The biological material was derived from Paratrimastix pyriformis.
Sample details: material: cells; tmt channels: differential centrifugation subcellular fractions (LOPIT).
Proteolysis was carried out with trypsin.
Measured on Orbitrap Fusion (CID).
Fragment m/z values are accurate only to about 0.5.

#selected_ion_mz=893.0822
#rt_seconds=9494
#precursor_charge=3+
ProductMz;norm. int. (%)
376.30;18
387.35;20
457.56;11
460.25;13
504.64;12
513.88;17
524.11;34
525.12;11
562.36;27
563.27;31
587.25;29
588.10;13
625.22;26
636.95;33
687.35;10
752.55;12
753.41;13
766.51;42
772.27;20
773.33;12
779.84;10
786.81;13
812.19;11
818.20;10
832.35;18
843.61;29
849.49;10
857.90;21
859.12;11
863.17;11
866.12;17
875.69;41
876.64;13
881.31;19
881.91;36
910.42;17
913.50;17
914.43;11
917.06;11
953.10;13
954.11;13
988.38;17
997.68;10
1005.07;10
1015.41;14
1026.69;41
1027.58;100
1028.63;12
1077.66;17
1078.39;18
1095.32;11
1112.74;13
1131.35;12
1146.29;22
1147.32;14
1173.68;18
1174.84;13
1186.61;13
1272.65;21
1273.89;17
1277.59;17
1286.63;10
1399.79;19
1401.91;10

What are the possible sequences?
- [TMT6plex]-QNPENTIFVQMMDQFTSM[Oxidation]DR, probability 0.99

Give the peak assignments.
y4 524.11 | y5 +T 625.22 | y6 +F 772.27 | y8 +DQ 1015.41 | y9 +M 1146.29 | y10 +M 1277.59 | b5 812.19 | b6 +T 913.50 | b8 +IF 1173.68 | b9 +V 1272.65 | b9 2+ 636.95 | b11 2+ +QM 766.51 | b16 2+ 1077.66 | b7 or b15 2+ 1026.69 | y4 isotope 525.12 | y6 isotope 773.33 | b6 isotope 914.43 | y9 isotope 1147.32 | b8 isotope 1174.84

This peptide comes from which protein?
E3 ubiquitin-protein ligase HERC2 (PAPYR_6903, A0ABQ8UH86), residues 3794 to 3813.

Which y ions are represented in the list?
y4, y5, y6, y8, y9 and y10.

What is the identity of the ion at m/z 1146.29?
m/z 1146.29 is identified as y9, representing the last 9 residues (MDQFTSMDR), charge 1+.